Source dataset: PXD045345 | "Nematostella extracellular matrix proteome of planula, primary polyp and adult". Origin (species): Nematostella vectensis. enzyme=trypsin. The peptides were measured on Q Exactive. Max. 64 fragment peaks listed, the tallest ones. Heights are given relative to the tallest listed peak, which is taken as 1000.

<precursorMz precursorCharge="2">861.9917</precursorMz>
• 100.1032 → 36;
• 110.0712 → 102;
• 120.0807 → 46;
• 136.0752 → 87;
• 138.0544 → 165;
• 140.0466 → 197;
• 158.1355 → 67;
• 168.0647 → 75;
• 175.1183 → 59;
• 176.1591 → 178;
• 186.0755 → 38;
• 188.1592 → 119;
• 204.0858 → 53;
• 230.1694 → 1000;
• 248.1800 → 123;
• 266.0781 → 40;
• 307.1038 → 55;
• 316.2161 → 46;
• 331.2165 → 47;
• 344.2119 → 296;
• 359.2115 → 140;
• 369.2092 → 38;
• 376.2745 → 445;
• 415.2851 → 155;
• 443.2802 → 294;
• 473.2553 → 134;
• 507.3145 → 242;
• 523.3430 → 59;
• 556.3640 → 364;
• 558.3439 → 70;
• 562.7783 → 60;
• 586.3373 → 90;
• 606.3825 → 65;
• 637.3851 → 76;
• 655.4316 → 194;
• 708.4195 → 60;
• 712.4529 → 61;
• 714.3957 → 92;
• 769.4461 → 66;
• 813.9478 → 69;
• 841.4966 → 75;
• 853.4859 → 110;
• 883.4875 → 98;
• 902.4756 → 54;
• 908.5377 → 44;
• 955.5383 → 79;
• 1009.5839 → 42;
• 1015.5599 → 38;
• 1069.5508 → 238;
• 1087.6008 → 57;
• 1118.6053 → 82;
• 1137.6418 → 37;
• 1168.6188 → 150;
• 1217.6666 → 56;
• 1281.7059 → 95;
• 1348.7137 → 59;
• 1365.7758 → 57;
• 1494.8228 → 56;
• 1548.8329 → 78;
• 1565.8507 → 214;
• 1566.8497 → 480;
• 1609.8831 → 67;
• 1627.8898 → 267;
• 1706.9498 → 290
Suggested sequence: [TMT6plex]-ENLQTSLANFK[TMT6plex]
Est. probability: 99%
Elemental formula: C71[13C]8H129N17[15N]2O23
Monoisotopic mass: 1721.9718 Da
Bond coverage: 10 of 10
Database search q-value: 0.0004
Protein: Phosphoinositide phospholipase C (NEMVEDRAFT_v1g89019, A7RPQ0)
Measured neutral mass: 1721.969 Da
Order taken from the database: none
Peak labels:
120.0807	imm F
230.1694	tag ion
331.2165	a1
359.2115	b1
376.2745	y1
473.2553	b2
523.3430	y2
558.3439	a3
586.3373	b3
637.3851	y3
708.4195	y4
714.3957	b4
902.4756	b6
908.5377	y6
1009.5839	y7
1015.5599	b7
1137.6418	y8